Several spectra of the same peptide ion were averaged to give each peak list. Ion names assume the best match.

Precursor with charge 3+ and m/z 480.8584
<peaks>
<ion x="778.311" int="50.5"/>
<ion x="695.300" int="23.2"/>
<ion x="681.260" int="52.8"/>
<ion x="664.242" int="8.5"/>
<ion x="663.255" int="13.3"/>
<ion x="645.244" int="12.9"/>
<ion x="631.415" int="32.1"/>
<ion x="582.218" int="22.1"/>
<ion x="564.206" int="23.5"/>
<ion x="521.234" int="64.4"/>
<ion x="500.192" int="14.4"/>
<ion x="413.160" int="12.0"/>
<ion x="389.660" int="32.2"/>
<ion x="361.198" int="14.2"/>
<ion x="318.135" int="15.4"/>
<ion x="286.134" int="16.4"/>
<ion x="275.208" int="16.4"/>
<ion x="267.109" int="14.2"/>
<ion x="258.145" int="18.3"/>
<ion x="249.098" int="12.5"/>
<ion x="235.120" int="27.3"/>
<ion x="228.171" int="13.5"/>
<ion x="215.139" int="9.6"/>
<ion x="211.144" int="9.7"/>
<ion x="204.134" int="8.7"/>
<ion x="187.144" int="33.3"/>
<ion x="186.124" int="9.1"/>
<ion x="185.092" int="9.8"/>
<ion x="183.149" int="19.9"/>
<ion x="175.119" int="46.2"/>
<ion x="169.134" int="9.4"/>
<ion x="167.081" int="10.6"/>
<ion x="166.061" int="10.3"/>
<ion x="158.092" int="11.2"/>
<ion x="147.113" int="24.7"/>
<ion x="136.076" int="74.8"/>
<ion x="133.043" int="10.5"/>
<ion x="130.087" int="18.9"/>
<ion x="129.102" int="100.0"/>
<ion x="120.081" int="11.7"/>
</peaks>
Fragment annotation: 175.12 = y1, 361.20 = y2, 521.23 = y3, 681.26 = y4, 778.31 = y5, 389.66 = y5^2+, 413.16 = b3, 500.19 = b4, 663.26 = b5, 158.09 = y1-NH3, 645.24 = b5-H2O, 133.04 = imm(C(cam)), 136.08 = imm(Y)
Proposed peptides: {"M[Oxidation]QHSYPC[Carbamidomethyl]C[Carbamidomethyl]WR": "99%"}
PTMs: oxidation on M1, carbamidomethylation on C7 and carbamidomethylation on C8
Formula: C60H85N19O17S3
Monoisotopic mass: 1439.5533 Da
Cleavages seen: 7 of 9
From protein: Isoleucine--tRNA ligase (ileS, P00956)
Position in protein: 399-408
Protein's organism: Escherichia coli
Residues whose order the peaks leave open: M1-H3

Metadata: The sample derives from Escherichia coli. MS/MS fragmentation: HCD.